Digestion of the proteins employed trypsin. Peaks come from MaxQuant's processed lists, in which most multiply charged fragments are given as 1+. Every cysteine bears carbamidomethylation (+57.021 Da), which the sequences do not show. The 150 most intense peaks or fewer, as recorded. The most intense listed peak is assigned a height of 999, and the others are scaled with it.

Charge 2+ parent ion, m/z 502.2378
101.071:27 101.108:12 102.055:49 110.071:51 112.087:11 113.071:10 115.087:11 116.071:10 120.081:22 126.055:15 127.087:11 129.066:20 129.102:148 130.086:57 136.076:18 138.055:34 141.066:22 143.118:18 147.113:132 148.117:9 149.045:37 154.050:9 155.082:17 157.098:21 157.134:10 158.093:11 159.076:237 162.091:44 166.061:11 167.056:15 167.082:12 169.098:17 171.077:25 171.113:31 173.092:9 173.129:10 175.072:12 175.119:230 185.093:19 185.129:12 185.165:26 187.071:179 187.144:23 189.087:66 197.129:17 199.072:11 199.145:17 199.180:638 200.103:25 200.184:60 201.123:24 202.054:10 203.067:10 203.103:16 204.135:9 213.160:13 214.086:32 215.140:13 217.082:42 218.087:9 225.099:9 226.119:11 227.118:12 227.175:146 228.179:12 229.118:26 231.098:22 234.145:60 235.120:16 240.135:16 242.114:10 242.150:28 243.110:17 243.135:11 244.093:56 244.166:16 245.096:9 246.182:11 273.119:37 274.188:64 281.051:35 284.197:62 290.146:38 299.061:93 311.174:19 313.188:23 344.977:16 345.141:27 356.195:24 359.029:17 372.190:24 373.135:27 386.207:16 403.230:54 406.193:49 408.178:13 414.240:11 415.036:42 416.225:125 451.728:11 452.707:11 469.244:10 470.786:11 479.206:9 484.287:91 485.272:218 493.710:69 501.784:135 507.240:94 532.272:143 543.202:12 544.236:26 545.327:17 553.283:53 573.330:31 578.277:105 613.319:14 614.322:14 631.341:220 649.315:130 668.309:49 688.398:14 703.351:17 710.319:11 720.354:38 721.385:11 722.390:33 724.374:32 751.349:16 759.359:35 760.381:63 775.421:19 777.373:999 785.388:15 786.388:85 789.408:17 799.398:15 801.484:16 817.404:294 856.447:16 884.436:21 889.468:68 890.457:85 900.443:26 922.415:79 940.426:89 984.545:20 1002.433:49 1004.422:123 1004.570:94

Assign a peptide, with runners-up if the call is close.
1. DAGEVQ(+0.98)EVR - 99%

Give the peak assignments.
immonium E 102.06; immonium R-NH3 112.09; y1-NH3 158.09; a2 159.08; y1 175.12; b2 187.07; b3 244.09; b3 13C 245.10; y2 274.19; a4 345.14; b4 373.14; y3-NH3 386.21; y3 403.23; y4 532.27; y5 631.34; y6 760.38; y7-H2O 799.40; y7 817.40

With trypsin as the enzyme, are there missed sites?
No, none.

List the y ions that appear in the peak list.
y1, y2, y3, y4, y5, y6 and y7.

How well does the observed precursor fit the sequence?
Using the theoretical m/z of 502.2382, one obtains an error of -0.8 ppm.

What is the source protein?
Nucleolin 1 isoform X1 (LOC104227888, A0A1U7WV45, Nicotiana sylvestris), residues 386 to 394; it is shared, with other genes numbering 3.